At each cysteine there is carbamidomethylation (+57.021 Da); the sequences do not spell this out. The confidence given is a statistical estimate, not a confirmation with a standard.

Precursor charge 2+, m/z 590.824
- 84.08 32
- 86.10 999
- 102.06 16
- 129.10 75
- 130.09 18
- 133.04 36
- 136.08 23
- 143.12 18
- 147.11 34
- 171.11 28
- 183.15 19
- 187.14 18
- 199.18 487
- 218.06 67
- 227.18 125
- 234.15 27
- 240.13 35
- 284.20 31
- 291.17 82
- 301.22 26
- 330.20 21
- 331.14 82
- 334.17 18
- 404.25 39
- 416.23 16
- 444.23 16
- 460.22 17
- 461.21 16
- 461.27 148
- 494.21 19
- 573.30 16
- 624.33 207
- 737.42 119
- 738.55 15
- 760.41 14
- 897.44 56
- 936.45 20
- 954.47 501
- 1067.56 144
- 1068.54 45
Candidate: ILGCIYGLGSK
How sure: high
Formula: C53H89N13O15S; Explained intensity: 93%; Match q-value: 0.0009; Protein: Pyruvate:ferredoxin oxidoreductase (nifJ, E6MEU9); Neutral mass: 1179.633 Da; Order not shown by the fragments: none
Identified fragments:
147.11: y1
234.15: y2
291.17: y3
404.25: y4
461.27: y5
624.33: y6
737.42: y7
897.44: y8
954.47: y9
1067.56: y10
227.18: b2
284.20: b3
444.23: b4
129.10: y1-H2O
130.09: y1-NH3
936.45: y9-H2O
199.18: a2
416.23: a4
143.12: LG-CO internal
171.11: LG internal
218.06: GC internal
331.14: LGC internal
334.17: IYG internal
494.21: GCIY internal
84.08: imm(K-NH3)
86.10: imm(L/I)
133.04: imm(C(cam))
136.08: imm(Y)

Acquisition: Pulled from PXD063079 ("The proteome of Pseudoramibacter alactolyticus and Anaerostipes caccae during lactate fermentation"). The study's record names Anaerostipes caccae and Pseudoramibacter alactolyticus. Recorded for this sample: material: cells; time: mid-exponential phase. Digest: trypsin. Spectra from Q Exactive, fragmentation method HCD.